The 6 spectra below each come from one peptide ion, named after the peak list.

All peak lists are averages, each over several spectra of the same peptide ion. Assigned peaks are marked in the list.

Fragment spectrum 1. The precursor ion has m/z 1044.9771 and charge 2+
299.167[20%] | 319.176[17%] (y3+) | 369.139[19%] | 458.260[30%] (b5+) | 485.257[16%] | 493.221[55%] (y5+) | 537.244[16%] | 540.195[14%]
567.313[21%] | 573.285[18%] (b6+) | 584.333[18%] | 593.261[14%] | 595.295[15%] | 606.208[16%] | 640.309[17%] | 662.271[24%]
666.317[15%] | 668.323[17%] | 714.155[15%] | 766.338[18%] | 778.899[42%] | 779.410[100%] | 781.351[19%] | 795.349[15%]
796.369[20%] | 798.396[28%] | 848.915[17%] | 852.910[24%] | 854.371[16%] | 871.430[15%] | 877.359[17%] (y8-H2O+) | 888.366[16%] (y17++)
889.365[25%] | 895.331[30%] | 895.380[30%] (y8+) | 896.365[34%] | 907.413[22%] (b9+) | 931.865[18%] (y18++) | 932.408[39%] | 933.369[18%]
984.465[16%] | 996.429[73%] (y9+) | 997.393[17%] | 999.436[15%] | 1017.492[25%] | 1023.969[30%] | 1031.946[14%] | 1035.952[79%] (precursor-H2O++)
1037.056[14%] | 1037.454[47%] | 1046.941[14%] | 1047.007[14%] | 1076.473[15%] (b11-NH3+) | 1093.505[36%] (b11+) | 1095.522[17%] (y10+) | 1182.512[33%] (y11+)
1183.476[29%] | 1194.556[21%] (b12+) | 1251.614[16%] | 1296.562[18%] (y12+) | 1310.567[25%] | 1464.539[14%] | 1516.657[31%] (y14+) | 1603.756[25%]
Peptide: ILSGSN(deam)GYNSVTDWTSSSGR - 0.99
Share of listed intensity explained: 35% | Order not fixed by the main ion series: G4-S5, G7-Y8, D13-T15, S18-R20

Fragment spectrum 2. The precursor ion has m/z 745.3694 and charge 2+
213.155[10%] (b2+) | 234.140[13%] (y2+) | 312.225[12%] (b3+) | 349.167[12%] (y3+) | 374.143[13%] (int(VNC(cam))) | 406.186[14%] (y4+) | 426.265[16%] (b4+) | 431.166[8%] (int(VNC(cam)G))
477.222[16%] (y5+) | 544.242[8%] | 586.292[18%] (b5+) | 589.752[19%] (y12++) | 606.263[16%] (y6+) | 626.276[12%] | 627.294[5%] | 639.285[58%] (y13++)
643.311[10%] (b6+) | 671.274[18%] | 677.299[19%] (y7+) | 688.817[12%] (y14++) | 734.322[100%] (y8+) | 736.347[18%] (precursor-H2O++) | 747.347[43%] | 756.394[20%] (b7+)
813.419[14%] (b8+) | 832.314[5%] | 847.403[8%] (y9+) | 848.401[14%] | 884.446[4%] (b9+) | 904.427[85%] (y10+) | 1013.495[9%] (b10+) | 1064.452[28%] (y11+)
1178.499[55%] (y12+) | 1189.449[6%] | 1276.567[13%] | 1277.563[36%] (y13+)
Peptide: IVVNC(cam)GLGAEAGN(deam)SK - 0.99
Share of listed intensity explained: 84% | Order not fixed by the main ion series: S14-K15

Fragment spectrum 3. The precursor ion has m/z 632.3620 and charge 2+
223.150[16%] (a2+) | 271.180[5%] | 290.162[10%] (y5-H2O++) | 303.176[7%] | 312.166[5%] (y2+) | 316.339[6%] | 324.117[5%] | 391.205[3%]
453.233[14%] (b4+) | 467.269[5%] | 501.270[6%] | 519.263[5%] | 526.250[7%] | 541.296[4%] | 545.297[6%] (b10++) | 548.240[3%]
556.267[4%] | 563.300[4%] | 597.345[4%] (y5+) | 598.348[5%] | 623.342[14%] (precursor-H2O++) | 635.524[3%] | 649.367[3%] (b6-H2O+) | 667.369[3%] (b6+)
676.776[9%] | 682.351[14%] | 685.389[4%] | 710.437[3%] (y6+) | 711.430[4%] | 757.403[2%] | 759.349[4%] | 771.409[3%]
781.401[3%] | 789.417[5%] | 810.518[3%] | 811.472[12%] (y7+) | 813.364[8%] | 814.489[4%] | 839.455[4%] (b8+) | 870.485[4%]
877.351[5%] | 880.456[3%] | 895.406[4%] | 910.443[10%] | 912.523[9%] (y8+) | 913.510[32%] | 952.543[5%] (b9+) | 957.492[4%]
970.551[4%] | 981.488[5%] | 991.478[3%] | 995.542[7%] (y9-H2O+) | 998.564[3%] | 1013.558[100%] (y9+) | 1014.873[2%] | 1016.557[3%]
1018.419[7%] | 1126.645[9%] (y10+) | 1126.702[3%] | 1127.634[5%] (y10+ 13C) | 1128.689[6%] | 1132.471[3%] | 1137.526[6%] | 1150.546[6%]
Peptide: HITTTITALHR - 0.99
Share of listed intensity explained: 48% | Order not fixed by the main ion series: T7-A8

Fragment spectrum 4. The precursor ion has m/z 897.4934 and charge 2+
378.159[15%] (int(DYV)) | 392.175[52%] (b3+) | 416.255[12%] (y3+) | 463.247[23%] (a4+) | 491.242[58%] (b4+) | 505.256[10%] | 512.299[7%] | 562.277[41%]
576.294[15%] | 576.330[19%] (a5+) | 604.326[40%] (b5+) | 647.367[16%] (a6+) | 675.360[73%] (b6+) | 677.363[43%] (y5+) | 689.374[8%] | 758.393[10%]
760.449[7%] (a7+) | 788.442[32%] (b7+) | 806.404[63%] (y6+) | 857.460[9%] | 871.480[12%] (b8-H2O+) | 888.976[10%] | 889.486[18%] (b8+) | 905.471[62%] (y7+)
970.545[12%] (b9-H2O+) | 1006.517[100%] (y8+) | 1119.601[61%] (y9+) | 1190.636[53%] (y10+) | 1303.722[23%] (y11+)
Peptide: LDYVLALTVENFLQR - 0.99
Share of listed intensity explained: 88% | Order not fixed by the main ion series: L1-Y3, N11-F12, L13-R15

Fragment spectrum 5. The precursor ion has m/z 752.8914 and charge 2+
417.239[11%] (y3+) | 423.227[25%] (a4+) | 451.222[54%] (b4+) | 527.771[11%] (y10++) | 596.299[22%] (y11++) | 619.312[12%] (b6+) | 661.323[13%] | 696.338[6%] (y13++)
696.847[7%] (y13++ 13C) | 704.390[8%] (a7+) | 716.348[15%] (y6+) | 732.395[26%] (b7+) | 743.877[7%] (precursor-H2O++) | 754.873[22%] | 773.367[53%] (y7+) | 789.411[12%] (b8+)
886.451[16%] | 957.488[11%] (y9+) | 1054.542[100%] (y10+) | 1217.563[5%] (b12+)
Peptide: LAEHPAIGPSDELR - 0.99
Share of listed intensity explained: 88% | Order not fixed by the main ion series: A2-E3, P9-D11, L13-R14

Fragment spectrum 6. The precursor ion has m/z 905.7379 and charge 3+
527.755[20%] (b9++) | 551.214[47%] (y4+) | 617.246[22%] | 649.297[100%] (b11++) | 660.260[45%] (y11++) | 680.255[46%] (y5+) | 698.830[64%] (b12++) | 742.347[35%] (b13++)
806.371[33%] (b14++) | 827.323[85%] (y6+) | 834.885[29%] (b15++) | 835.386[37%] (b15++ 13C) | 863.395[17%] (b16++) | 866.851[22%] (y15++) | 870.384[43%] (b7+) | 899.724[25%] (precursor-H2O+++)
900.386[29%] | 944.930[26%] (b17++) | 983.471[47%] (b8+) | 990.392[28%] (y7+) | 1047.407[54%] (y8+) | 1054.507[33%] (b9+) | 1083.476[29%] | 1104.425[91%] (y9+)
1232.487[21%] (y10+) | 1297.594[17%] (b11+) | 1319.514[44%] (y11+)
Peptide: KQEYYSAIANEVSQGGYFESEC(cam)R - 0.99
Share of listed intensity explained: 93% | Order not fixed by the main ion series: K1-A7, N10-E11, S20-R23

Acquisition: Material from Zea mays was analysed. Fragmented by CID.